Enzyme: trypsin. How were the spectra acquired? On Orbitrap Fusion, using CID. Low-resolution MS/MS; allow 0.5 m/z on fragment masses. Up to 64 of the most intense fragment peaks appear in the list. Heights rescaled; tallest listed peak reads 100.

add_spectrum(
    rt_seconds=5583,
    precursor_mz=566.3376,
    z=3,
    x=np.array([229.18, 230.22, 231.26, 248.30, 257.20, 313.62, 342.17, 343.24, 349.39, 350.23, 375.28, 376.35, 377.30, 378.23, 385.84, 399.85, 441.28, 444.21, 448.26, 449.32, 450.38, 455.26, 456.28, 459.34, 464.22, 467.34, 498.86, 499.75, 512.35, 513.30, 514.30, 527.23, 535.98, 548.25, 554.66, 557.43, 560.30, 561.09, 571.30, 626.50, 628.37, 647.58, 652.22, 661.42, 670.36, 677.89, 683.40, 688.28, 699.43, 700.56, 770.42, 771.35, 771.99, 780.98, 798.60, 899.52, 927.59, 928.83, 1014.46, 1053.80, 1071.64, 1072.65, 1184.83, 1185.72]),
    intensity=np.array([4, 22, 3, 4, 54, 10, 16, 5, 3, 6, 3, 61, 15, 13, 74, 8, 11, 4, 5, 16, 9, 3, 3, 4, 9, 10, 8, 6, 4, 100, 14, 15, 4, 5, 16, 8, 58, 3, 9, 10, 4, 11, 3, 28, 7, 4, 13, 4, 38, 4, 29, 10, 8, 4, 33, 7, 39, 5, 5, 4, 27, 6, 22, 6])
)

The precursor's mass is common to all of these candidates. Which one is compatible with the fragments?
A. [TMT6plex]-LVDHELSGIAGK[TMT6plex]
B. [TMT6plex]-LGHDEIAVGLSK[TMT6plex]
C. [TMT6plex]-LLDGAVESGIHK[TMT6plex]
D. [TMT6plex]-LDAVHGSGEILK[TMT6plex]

Candidate C: [TMT6plex]-LLDGAVESGIHK[TMT6plex].

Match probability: 99%
Fragment ions: 257.20 y(2)^2+; 313.62 y(3)^2+; 376.35 y(1); 377.30 y(1) isotope; 385.84 y(5)^2+; 399.85 b(6)^2+; 441.28 y(6)-H2O^2+; 456.28 b(2); 464.22 b(7)^2+; 498.86 b(8)-H2O^2+; 513.30 y(2); 514.30 y(2) isotope; 560.30 p-H2O^3+; 571.30 b(3); 626.50 y(3); 628.37 b(4); 661.42 b(11)^2+; 677.89 y(11)^2+; 683.40 y(4); 699.43 b(5); 700.56 b(5) isotope; 770.42 y(5); 771.35 y(5) isotope; 798.60 b(6); 899.52 y(6); 927.59 b(7); 1014.46 b(8); 1071.64 b(9); 1072.65 b(9) isotope; 1184.83 b(10); 1185.72 b(10) isotope